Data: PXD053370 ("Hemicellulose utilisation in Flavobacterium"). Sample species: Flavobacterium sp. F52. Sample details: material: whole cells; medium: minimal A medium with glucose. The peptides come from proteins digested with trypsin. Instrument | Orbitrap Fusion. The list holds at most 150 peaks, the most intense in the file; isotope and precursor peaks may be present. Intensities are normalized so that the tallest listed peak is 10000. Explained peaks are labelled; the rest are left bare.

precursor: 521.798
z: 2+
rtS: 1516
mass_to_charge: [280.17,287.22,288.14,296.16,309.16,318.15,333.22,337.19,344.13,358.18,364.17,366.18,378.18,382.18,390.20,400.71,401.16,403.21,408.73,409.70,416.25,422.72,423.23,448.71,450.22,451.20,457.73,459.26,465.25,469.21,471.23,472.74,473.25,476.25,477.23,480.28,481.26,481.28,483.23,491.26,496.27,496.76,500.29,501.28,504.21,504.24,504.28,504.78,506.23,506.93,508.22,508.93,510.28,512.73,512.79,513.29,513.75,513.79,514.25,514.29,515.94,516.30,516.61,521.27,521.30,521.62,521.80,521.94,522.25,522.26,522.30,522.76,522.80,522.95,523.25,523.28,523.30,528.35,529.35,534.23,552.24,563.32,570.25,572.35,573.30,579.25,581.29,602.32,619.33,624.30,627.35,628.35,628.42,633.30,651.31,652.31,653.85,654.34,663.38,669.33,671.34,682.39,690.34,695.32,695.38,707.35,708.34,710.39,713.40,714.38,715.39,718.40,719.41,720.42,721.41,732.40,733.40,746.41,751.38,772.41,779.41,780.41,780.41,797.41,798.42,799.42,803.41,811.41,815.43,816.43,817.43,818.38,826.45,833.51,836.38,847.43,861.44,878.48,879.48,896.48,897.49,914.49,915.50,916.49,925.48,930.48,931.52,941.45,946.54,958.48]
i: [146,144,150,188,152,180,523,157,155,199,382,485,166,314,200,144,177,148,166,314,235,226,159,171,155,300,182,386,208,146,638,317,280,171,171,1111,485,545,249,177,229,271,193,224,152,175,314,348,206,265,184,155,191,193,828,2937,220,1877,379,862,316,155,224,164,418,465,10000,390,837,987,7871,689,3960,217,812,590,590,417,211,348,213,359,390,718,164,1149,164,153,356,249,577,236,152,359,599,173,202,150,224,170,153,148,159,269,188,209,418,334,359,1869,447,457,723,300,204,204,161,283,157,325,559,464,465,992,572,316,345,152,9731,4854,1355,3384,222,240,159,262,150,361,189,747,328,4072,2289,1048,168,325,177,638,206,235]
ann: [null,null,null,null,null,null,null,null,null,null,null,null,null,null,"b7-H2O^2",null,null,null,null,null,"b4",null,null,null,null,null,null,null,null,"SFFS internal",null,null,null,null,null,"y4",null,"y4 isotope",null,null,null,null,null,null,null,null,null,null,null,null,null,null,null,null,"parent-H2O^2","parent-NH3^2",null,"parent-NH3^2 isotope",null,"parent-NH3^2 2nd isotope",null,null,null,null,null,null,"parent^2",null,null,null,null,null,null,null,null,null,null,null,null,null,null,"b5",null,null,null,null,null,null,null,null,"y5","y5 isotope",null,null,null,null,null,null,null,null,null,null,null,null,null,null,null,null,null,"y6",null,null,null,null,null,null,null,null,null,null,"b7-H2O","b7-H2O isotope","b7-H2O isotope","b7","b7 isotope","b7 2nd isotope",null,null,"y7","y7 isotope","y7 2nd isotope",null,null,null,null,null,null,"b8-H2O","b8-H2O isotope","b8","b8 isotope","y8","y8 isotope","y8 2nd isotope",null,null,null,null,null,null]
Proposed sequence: KVTSFFSVK
Probability: 0.99
Other candidates: -
PTMs: none
Elemental formula: C50H79N11O13
Residues whose order the peaks leave open: F6-S7